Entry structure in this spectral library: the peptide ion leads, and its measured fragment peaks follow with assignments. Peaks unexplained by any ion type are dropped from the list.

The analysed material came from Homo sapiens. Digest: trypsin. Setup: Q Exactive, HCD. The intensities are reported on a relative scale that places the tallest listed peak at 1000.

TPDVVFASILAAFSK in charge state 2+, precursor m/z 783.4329
{120.081, 1000} = immonium F; {129.102, 299} = y1-18; {130.086, 93} = y1-17;
{147.113, 185} = y1; {157.133, 99} = internal LA-28; {159.076, 69} = internal AS;
{171.112, 206} = a2; {173.128, 94} = internal SI-28; {183.112, 86} = internal SI-18;
{185.092, 83} = internal PD-28; {185.128, 126} = internal LA; {187.105, 123} = internal DV-28;
{199.108, 172} = b2; {199.181, 65} = internal IL-28; {201.123, 415} = internal SI;
{213.087, 325} = internal PD; {215.102, 75} = internal DV; {219.113, 91} = internal FA;
{227.175, 71} = internal IL; {234.145, 107} = y2; {296.122, 70} = b3-18;
{312.155, 260} = internal PDV; {314.134, 464} = b3; {381.211, 116} = y3;
{385.205, 211} = a4; {411.222, 92} = internal PDVV; {413.202, 285} = b4;
{452.250, 125} = y4; {484.277, 64} = a5; {512.273, 102} = b5;
{523.290, 158} = y5; {836.490, 143} = y8; {907.524, 177} = y9;
{1054.595, 372} = y10; {1153.661, 208} = y11; {1367.755, 73} = y13
Probability: 99%